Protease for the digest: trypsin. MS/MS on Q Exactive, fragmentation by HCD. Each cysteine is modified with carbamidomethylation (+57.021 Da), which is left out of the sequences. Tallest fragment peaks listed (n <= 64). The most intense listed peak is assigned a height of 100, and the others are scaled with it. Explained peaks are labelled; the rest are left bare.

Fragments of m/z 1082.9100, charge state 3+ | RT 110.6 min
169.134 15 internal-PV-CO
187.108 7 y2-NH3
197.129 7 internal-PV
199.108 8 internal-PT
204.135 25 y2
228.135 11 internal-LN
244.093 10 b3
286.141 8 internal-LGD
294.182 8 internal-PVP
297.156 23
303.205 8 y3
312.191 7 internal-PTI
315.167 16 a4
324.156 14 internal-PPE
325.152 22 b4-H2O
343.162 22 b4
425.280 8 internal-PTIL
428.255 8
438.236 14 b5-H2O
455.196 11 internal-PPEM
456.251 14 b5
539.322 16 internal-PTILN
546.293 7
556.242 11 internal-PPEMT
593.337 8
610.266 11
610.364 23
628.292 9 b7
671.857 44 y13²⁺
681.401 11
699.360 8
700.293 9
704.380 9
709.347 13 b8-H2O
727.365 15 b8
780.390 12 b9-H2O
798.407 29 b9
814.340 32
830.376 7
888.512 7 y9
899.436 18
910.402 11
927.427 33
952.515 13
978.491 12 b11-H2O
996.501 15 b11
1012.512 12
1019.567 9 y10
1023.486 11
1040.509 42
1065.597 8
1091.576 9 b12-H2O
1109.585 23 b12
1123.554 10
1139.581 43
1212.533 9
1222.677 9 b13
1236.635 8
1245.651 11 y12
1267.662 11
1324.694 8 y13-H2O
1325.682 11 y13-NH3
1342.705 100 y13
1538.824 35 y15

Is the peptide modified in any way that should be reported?
No modifications to list.

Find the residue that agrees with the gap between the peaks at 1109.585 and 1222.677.
A residue mass of 113.084, that of leucine or isoleucine (L/I), matches the observed gap of 113.092.

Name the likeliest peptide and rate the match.
EGGVLGDVAPTILNAMGLPVPPEMTGSNLLVKG
ID confidence: 99%